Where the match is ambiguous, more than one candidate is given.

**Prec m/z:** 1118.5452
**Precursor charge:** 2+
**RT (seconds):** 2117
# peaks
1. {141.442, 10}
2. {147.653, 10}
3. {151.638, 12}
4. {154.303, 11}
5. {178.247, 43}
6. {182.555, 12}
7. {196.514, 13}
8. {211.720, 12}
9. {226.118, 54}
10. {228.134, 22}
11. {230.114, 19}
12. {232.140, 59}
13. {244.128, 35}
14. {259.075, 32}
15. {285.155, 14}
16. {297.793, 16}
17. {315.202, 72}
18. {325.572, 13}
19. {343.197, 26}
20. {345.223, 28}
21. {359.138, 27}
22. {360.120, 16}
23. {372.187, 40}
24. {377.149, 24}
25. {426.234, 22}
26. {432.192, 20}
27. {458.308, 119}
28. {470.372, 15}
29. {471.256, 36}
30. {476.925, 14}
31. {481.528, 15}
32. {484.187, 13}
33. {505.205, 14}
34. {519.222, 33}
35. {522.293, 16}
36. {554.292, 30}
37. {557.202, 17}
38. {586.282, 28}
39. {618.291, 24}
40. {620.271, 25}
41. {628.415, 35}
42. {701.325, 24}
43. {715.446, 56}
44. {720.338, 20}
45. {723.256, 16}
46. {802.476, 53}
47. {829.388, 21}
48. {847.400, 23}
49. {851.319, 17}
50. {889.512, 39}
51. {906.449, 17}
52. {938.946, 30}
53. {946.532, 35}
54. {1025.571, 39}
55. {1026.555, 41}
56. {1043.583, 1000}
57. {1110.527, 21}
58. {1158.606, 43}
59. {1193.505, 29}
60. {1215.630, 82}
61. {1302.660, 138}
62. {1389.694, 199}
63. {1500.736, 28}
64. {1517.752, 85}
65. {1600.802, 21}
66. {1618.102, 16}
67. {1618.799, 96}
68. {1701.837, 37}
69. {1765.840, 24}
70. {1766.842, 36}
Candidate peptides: none found
Measured neutral mass: 2235.076 Da

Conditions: The biological material was derived from Prevotella intermedia ATCC 25611 = DSM 20706. The sample: strain: ATCC 25611. The digest was prepared with trypsin. Instrument of acquisition: Orbitrap Fusion Lumos.